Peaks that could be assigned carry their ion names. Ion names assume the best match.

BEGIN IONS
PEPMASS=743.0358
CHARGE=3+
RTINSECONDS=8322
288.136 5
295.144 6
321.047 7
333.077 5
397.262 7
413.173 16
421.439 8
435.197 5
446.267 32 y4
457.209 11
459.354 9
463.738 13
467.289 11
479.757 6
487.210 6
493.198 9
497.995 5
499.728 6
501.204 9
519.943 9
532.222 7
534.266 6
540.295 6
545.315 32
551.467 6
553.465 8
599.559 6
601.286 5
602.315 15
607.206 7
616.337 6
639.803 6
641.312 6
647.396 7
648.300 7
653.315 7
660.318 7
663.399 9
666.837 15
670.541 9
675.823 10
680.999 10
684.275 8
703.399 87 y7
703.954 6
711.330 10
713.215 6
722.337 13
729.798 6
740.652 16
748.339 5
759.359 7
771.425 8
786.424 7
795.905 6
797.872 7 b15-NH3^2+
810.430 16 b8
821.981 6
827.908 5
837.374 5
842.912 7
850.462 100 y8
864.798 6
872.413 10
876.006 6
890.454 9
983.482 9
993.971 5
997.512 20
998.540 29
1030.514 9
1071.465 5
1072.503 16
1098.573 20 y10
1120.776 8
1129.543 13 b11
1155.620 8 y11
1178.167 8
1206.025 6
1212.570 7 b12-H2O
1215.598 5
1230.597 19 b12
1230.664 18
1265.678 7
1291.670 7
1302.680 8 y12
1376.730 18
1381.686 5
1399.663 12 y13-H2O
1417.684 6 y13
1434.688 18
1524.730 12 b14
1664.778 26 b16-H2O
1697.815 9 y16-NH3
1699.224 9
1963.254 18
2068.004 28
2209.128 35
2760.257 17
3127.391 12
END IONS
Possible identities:
* IKVGDPAEDFGTFFSAVIDAK - 90%
Modifications: none | Chemical formula: C103H155N23O32 | Theoretical neutral mass: 2226.1208 Da | Mass error: -15.8 ppm | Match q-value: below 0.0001 | Protein: Delta-1-pyrroline-5-carboxylate dehydrogenase, mitochondrial (ALDH4A1, P30038) | Protein positions: 375-395 | Species: Homo sapiens

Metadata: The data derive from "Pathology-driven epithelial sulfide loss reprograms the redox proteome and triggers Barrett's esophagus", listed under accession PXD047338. Derived from Homo sapiens. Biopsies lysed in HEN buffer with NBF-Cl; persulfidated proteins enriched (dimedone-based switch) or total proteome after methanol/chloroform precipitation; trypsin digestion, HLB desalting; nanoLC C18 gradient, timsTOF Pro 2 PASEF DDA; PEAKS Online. Experimental condition: material: esophageal biopsy. The protease used was trypsin. Mass spectrometer: timsTOF Pro 2.